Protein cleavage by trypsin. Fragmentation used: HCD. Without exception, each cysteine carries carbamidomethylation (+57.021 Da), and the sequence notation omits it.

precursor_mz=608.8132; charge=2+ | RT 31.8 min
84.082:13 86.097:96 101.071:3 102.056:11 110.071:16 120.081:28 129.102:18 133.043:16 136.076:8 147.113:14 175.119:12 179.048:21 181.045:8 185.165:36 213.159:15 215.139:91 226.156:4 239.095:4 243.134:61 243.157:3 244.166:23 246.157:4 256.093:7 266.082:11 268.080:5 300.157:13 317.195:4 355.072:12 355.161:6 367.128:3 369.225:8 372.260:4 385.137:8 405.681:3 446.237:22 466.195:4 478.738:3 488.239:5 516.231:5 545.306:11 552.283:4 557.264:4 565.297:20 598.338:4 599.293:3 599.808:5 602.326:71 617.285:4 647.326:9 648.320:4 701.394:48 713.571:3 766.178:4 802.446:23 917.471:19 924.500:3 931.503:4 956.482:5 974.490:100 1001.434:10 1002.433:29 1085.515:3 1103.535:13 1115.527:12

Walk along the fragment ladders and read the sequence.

The neutral mass calculated from the precursor m/z 608.8132 and charge 2+ is 1215.612 Da.

y series, read from the C-terminus, beginning at water plus a proton (19.018):
y1 175.119: +156.101 = R
y2 246.157: +71.038 = A
y3 317.195: +71.038 = A
y4 446.237: +129.042 = E
y5 545.306: +99.069 = V
y6 602.326: +57.020 = G
y7 701.394: +99.068 = V
y8 802.446: +101.052 = T
y9 917.471: +115.025 = maybe D
y10 974.490: +57.019 = G
y11 1103.535: +129.045 = E
Last y ion to whole peptide (MH+): 113.08 = L/I

b series, reading in from the N-terminus, initial value a proton (1.007):
b2 243.134: +242.127 = tentatively E + L/I, or K + N, order unknown
b3 300.157: +57.023 = G
b5 516.231: +216.074 = tentatively D + T, or E + S, order unknown

Sequence with mass gaps: LEG[115.025]TVGVEAAR. I and L are not distinguished.

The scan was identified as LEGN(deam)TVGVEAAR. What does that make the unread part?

Gap 115.025 -> N(deam) (115.027)
The peptide's calculated mass is 1215.610 Da.

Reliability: 0.99
Marked peaks:
- 175.119: y1
- 246.157: y2
- 317.195: y3
- 446.237: y4
- 545.306: y5
- 602.326: y6
- 701.394: y7
- 802.446: y8
- 917.471: y9
- 974.490: y10
- 1103.535: y11
- 243.134: b2
- 300.157: b3
- 516.231: b5
- 956.482: y10-H2O
- 478.738: y10-H2O 2+
- 1085.515: y11-H2O
- 215.139: a2
- 488.239: a5
- 599.808: precursor-H2O 2+
- 86.097: immonium L/I
- 102.056: immonium E